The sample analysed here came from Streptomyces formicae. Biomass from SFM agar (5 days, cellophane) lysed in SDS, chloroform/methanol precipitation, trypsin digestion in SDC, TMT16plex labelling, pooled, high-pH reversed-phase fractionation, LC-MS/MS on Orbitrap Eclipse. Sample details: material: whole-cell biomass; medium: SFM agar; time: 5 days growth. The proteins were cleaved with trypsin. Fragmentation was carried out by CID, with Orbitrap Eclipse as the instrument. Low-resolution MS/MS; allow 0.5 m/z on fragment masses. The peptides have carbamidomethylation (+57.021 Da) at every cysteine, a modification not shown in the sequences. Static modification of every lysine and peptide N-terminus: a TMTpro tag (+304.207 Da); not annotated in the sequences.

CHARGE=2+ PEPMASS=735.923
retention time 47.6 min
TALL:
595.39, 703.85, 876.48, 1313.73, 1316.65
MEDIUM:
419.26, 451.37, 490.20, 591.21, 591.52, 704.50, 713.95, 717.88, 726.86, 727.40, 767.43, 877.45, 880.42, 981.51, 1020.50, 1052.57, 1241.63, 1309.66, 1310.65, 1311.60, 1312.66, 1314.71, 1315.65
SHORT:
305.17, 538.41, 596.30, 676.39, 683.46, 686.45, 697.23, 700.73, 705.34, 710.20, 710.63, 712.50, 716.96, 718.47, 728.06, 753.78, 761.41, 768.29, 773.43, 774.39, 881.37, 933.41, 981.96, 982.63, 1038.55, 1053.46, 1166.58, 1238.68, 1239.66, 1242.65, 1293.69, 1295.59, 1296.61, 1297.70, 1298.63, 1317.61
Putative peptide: NATLGDGSK (prob. 0.99)
Modifications: only the fixed ones; Matched intensity: 44%; Protein's organism: Streptomyces formicae; Residues the ladder does not order: none
Peak identities:
b1	419.26
y1	451.37
b2	490.20
y2	538.41
b3	591.21
y3	595.39
y3 13C	596.30
a4	676.39
b4-18	686.45
b4	704.50
b4 13C	705.34
parent-18^2+	726.86
b5	761.41
y5	767.43
y5 13C	768.29
b6	876.48
b6 13C	877.45
y6	880.42
y6 13C	881.37
b7	933.41
y7	981.51
b8	1020.50
y8	1052.57
y8 13C	1053.46